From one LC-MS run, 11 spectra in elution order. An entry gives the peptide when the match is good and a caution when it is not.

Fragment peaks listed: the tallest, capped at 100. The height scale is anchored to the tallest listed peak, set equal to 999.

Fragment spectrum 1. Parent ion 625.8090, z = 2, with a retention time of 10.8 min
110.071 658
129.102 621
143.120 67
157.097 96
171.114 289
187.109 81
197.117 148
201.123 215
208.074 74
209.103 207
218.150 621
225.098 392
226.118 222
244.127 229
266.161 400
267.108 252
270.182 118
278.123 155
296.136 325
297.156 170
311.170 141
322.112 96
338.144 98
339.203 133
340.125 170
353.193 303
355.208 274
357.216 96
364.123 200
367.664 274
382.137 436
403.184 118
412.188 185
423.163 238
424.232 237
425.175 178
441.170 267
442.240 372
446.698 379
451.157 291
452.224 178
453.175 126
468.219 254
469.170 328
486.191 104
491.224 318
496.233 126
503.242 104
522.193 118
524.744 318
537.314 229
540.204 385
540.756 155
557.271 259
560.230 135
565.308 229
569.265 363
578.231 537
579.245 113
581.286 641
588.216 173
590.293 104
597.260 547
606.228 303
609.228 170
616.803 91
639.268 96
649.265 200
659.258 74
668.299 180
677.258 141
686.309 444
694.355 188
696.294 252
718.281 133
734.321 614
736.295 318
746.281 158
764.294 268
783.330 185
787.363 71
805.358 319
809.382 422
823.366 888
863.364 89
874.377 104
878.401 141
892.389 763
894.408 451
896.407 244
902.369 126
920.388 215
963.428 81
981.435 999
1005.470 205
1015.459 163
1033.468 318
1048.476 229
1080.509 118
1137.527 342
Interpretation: IGVSAHEDSHKA
Match confidence: 0.99
Calculated monoisotopic mass: 1249.6051 Da
Precursor mass error: -1.3 ppm
Protein match: Protein S100 (S100A8, G1SXG6)
Fragment assignments:
mz,ion
110.071,H immonium
129.102,GV-CO internal
143.120,a2
157.097,GV internal
171.114,b2
187.109,VS internal
201.123,y2-NH3
209.103,AH internal
218.150,y2
225.098,SH internal
226.118,GVS-H2O internal
244.127,GVS internal
266.161,HK internal
267.108,HE internal
270.182,b3
278.123,SAH-H2O internal
296.136,SAH internal
322.112,DSH-H2O internal
338.144,AHE internal
339.203,b4-H2O
340.125,DSH internal
353.193,SHK internal
355.208,y3
357.216,b4
364.123,HED-H2O internal
382.137,HED internal
403.184,y7-H2O(2+)
412.188,y7(2+)
424.232,y4-H2O
425.175,SAHE internal
442.240,y4
453.175,AHED internal
468.219,DSHK internal
469.170,HEDS internal
491.224,y9(2+)
537.314,a6
540.756,y10(2+)
557.271,y5
565.308,b6
569.265,y11(2+)
581.286,b11(2+)
616.803,precursor-H2O(2+)
668.299,y6-H2O
686.309,y6
694.355,b7
805.358,y7-H2O
809.382,b8
823.366,y7
878.401,b9-H2O
894.408,y8
896.407,b9
963.428,y9-H2O
981.435,y9
1005.470,a10
1015.459,b10-H2O
1033.468,b10
1080.509,y10
1137.527,y11

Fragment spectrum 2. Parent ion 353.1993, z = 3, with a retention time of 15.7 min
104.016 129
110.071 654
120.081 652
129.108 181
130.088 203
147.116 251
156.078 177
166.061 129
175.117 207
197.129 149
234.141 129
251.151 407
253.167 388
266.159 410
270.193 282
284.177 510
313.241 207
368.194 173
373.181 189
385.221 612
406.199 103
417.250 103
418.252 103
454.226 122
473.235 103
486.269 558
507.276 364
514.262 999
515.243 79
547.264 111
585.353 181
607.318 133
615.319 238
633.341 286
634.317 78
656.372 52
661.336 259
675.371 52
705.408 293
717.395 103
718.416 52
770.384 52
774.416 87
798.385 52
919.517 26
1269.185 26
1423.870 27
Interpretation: LRDEFIHK
Match confidence: 0.99
Calculated monoisotopic mass: 1056.5716 Da
Precursor mass error: +4.2 ppm
Protein match: Cilia- and flagella-associated protein 43 (CFAP43, G1SVP3)
Fragment assignments:
mz,ion
110.071,H immonium
120.081,F immonium
130.088,y1-NH3
147.116,y1
251.151,IH internal
253.167,b2-NH3
270.193,b2
284.177,y2
368.194,b3-NH3
385.221,b3
486.269,a4
514.262,b4
633.341,a5
661.336,b5
770.384,y6-H2O
774.416,b6

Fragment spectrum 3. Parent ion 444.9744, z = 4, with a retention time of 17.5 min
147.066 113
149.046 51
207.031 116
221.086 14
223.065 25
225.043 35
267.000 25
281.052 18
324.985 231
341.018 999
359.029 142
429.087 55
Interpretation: GKPDVVVNEDEEYKR
Match confidence: 0.60
Fragment assignments: none made

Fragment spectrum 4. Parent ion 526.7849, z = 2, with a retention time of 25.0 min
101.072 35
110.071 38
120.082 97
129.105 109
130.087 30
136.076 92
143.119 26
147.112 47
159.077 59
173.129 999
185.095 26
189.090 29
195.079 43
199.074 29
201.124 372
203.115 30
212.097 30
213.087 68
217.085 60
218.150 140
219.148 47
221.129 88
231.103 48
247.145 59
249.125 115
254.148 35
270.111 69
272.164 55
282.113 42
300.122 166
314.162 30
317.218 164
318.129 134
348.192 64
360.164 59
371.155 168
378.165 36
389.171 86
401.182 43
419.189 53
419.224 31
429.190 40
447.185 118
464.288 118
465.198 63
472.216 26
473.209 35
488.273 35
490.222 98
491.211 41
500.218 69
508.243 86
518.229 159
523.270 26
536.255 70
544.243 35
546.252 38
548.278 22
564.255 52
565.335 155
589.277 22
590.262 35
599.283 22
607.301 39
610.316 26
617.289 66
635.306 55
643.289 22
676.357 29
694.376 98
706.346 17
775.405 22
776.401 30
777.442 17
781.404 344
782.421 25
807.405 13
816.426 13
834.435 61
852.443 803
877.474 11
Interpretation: SLASETFVAK
Match confidence: 0.99
Calculated monoisotopic mass: 1051.5550 Da
Precursor mass error: +0.3 ppm
Protein match: Four and a half LIM domains protein 1 (FHL1, A0A5F9D270)
Fragment assignments:
mz,ion
120.082,F immonium
130.087,y1-NH3
147.112,y1
159.077,AS internal
173.129,a2
201.124,b2
218.150,y2
219.148,FV-CO internal
221.129,TF-CO internal
247.145,FV internal
249.125,TF internal
254.148,b3-H2O
272.164,b3
317.218,y3
318.129,SET internal
348.192,TFV internal
378.165,ETF internal
464.288,y4
465.198,SETF internal
565.335,y5
589.277,b6
676.357,y6-H2O
694.376,y6
781.404,y7
834.435,y8-H2O
852.443,y8

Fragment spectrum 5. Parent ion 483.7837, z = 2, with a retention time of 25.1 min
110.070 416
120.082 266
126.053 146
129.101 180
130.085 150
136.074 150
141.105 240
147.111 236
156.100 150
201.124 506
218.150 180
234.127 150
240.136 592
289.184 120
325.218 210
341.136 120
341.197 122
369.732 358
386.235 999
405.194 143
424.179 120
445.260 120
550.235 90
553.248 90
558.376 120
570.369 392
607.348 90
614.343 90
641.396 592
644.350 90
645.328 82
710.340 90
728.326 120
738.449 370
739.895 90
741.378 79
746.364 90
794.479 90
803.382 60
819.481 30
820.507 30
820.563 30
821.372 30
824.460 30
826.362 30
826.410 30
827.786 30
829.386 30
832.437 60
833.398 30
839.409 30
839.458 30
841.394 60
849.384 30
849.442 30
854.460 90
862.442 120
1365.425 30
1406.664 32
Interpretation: DIPAALPAAK
Match confidence: 0.99
Calculated monoisotopic mass: 965.5546 Da
Precursor mass error: -1.8 ppm
Protein match: Protein YIPF3 (YIPF3, A0A5F9DKI5)
Fragment assignments:
mz,ion
129.101,y1-H2O
130.085,y1-NH3
147.111,y1
201.124,a2
218.150,y2
289.184,y3
369.732,y8(2+)
386.235,y4
570.369,y6
641.396,y7
738.449,y8

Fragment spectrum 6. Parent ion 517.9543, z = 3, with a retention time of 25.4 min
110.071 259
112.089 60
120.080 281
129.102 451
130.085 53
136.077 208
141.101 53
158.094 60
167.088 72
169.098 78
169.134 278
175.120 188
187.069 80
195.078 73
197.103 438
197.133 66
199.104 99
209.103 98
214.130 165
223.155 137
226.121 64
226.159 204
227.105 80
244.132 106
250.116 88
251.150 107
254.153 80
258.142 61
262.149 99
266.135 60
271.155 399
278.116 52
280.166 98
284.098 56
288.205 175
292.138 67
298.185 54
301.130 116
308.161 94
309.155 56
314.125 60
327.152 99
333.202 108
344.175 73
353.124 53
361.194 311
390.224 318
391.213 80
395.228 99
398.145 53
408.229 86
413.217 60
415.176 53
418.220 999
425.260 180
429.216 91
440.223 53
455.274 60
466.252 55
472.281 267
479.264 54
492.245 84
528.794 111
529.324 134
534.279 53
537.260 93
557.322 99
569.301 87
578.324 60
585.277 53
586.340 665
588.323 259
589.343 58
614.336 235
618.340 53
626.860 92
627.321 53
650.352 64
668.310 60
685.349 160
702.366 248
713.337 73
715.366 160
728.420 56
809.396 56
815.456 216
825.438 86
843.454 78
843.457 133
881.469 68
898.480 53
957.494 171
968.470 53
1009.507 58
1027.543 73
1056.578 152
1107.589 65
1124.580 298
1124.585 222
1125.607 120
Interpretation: EGLPVVNKENPISR
Match confidence: 0.99
Calculated monoisotopic mass: 1550.8417 Da
Precursor mass error: -0.4 ppm
Fragment assignments:
mz,ion
158.094,y1-NH3
175.120,y1
187.069,b2
262.149,y2
472.281,y4
479.264,y8(2+)
528.794,y9(2+)
569.301,y5-NH3
578.324,y10(2+)
586.340,y5
618.340,y11-NH3(2+)
626.860,y11(2+)
715.366,y6
825.438,y7-H2O
843.457,y7
957.494,y8
1056.578,y9

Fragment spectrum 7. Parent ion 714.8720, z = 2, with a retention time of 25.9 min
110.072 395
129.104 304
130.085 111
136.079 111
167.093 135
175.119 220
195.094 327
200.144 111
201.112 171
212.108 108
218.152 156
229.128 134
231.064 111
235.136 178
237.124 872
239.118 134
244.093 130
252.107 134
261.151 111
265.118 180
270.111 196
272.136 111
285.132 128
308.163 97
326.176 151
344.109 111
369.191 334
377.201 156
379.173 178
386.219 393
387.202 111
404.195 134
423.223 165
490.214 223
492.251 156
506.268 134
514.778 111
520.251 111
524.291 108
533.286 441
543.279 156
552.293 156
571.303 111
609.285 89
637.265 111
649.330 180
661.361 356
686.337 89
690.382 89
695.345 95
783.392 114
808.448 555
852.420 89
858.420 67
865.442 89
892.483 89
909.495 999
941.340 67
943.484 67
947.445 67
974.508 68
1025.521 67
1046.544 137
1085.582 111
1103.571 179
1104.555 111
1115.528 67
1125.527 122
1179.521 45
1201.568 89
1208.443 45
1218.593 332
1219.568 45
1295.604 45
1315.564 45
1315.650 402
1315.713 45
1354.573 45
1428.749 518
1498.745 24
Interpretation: LPDGHTFKFPNR
Match confidence: 0.99
Calculated monoisotopic mass: 1427.7310 Da
Precursor mass error: -1.1 ppm
Protein match: Galectin (LGALS1, G1TPZ1)
Fragment assignments:
mz,ion
110.072,H immonium
175.119,y1
270.111,PDG internal
272.136,y2-NH3
308.163,b3-H2O
326.176,b3
369.191,y3-NH3
386.219,y3
514.778,y8-H2O(2+)
520.251,b5
524.291,TFKF internal
533.286,y4
543.279,y9-H2O(2+)
552.293,y9(2+)
649.330,y11-H2O(2+)
808.448,y6
892.483,y7-NH3
909.495,y7
1025.521,b9-H2O
1046.544,y8
1085.582,y9-H2O
1103.571,y9
1201.568,y10-NH3
1218.593,y10
1315.650,y11

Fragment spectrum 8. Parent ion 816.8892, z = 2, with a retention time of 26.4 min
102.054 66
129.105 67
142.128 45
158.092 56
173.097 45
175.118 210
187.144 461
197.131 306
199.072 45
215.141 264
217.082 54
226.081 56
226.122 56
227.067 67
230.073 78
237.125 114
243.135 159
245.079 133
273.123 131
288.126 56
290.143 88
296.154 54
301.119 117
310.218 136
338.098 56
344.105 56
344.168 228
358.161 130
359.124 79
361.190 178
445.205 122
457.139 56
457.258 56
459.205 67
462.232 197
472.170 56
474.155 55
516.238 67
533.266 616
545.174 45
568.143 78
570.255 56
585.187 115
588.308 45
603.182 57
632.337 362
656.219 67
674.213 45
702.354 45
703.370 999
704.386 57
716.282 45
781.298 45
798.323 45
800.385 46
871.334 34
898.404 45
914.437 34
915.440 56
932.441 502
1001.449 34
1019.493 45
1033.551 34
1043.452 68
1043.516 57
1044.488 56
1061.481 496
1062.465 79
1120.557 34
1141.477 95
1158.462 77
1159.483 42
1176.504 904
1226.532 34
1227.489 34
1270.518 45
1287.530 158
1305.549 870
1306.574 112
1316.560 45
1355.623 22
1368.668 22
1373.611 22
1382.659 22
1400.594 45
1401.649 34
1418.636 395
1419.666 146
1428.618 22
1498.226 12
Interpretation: ITLEDENDAVATADR
Match confidence: 0.99
Calculated monoisotopic mass: 1631.7639 Da
Precursor mass error: -0.0 ppm
Protein match: Chromosome 1 open reading frame 56 (C1orf56, G1U9A7)
Fragment assignments:
mz,ion
102.054,E immonium
158.092,y1-NH3
175.118,y1
187.144,a2
197.131,b2-H2O
215.141,b2
243.135,LE internal
273.123,y2-NH3
290.143,y2
310.218,b3-H2O
358.161,LED internal
361.190,y3
445.205,y4-NH3
457.258,b4
459.205,TLED internal
462.232,y4
516.238,y5-NH3
533.266,y5
632.337,y6
703.370,y7
800.385,y8-H2O
914.437,y9-H2O
932.441,y9
1001.449,b9
1061.481,y10
1159.483,y11-NH3
1176.504,y11
1287.530,y12-H2O
1305.549,y12
1418.636,y13

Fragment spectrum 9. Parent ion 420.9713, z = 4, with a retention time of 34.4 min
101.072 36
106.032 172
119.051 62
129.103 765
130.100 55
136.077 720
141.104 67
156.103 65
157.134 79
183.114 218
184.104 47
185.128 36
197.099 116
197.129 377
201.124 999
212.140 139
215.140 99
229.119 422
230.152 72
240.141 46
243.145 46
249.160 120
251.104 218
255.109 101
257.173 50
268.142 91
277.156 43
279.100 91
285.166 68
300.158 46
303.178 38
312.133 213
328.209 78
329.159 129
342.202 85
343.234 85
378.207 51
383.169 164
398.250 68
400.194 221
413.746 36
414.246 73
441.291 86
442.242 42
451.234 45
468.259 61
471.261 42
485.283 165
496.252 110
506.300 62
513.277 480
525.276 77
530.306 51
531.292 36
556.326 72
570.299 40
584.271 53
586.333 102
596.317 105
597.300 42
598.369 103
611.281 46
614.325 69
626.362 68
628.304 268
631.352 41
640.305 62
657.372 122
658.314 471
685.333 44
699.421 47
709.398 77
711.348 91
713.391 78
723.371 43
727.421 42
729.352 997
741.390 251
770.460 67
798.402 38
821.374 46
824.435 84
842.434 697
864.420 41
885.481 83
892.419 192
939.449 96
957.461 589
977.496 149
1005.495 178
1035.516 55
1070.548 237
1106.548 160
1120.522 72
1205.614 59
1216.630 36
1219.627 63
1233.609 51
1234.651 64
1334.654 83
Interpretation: KEFLMNTLNQSDIK
Match confidence: 0.35
Fragment assignments:
mz,ion
101.072,Q immonium
129.103,y1-H2O
230.152,a2
451.234,y8-NH3(2+)
711.348,b12(2+)
864.420,b7
977.496,b8
1219.627,b10

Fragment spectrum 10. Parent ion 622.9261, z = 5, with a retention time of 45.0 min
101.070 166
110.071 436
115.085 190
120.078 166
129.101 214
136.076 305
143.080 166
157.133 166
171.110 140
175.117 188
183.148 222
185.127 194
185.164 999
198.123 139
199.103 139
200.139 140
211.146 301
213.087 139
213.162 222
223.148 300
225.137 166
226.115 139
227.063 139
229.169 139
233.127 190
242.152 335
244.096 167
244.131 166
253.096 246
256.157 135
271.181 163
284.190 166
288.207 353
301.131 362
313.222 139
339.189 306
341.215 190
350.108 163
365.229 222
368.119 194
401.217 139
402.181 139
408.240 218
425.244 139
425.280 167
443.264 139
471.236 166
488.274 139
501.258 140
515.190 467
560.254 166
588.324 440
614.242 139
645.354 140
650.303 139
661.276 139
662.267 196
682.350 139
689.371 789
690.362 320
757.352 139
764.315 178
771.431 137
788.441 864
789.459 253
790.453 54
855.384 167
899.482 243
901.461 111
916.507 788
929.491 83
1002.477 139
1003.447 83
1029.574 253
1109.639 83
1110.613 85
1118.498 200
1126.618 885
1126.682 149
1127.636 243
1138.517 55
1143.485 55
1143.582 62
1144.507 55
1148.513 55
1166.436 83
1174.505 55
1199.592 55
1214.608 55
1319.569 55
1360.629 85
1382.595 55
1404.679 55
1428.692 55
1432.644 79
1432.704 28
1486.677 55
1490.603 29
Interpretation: VLAAVVFDHDFKNDQDGLPLQVTYHLR
Match confidence: 0.90
Calculated monoisotopic mass: 3109.5985 Da
Precursor mass error: -1.4 ppm
Fragment assignments:
mz,ion
101.070,Q immonium
110.071,H immonium
120.078,F immonium
136.076,Y immonium
175.117,y1
185.164,a2
213.162,b2
242.152,AAV internal
271.181,y2-NH3
288.207,y2
341.215,LQV internal
368.119,DHD internal
408.240,y3-NH3
515.190,FDHD internal
588.324,y4
689.371,y5
788.441,y6
899.482,y7-NH3
916.507,y7
1029.574,y8
1126.618,y9
1214.608,b11

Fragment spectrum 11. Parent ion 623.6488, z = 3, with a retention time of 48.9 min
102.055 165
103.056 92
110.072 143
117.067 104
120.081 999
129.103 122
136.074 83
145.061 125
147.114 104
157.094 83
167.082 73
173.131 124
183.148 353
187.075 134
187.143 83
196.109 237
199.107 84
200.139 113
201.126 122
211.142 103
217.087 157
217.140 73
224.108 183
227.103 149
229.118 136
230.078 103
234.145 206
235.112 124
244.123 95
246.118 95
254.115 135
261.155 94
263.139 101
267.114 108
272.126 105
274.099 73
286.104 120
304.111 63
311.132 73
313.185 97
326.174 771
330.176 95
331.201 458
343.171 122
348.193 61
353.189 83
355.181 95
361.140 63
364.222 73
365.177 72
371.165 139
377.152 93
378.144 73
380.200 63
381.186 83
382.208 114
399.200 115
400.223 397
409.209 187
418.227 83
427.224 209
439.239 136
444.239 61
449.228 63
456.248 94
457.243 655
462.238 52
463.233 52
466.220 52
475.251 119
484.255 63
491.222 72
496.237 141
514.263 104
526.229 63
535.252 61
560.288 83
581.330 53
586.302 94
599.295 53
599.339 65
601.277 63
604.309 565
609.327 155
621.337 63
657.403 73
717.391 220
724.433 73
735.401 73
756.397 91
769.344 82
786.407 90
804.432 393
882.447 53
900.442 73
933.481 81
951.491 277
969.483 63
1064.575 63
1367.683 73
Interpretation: SGEPLDTSLFSLFGSPSK
Match confidence: 0.99
Calculated monoisotopic mass: 1867.9204 Da
Precursor mass error: +2.3 ppm
Protein match: Hyaluronidase (SPAM1, G1T1B3)
Fragment assignments:
mz,ion
102.055,E immonium
117.067,a2
120.081,F immonium
129.103,y1-H2O
145.061,b2
147.114,y1
157.094,y3-H2O(2+)
234.145,y2
254.115,SPS-H2O internal
272.126,SPS internal
274.099,b3
286.104,DTS-H2O internal
304.111,DTS internal
313.185,y3-H2O
326.174,PLD internal
331.201,y3
348.193,SLF internal
400.223,y4-H2O
418.227,y4
457.243,y5-H2O
475.251,y5
604.309,y6-H2O
717.391,y7-H2O
735.401,y7
769.344,b8-H2O
804.432,y8-H2O
882.447,y17-H2O(2+)
900.442,b9
951.491,y9-H2O
1064.575,y10-H2O
1367.683,y13-H2O

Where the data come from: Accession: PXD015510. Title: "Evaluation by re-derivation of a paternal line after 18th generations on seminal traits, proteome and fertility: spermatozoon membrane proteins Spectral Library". Taxon: Oryctolagus cuniculus cuniculus. Sample conditions: strain: paternal line R; material: spermatozoa. Proteolysis: trypsin. Instrument | TripleTOF 5600.